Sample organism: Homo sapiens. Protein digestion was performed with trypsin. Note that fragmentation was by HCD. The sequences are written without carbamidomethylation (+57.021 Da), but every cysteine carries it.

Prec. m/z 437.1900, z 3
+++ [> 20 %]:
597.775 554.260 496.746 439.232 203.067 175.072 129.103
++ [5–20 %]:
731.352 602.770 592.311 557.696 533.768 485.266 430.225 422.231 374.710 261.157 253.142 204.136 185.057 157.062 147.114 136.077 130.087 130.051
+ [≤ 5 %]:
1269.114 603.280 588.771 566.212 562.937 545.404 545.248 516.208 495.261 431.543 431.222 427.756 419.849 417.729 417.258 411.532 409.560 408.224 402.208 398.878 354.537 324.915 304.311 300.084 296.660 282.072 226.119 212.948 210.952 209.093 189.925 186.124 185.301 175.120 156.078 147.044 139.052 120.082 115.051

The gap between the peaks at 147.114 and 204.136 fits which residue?
The gap amounts to 57.022; the matching residue is glycine (G) at residue mass 57.021.

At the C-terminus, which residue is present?
K, that is, lysine.

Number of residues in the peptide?
12 residues.

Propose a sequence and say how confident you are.
DSDDERPSFGGK
Est. probability: 0.90

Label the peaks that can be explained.
554.260 is y10(2+), 439.232 is y8(2+), 496.746 is y9(2+), 175.072 is a2, 129.103 is y1-18, 597.775 is y11(2+), 203.067 is b2, 592.311 is y6, 374.710 is y7(2+), 185.057 is b2-18, 147.114 is y1, 261.157 is y3, 204.136 is y2, 130.087 is y1-17, 430.225 is y8-18(2+), 545.248 is y10-18(2+), 296.660 is y6(2+), 408.224 is y4, 495.261 is y5, 588.771 is y11-18(2+), 516.208 is b9-18(2+), 120.082 is imm. F, 115.051 is int. GG, 186.124 is y2-18, 300.084 is b3-18

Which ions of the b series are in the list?
b2.

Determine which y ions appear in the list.
y1, y2, y3, y4, y5, y6, y7, y8, y9, y10 and y11.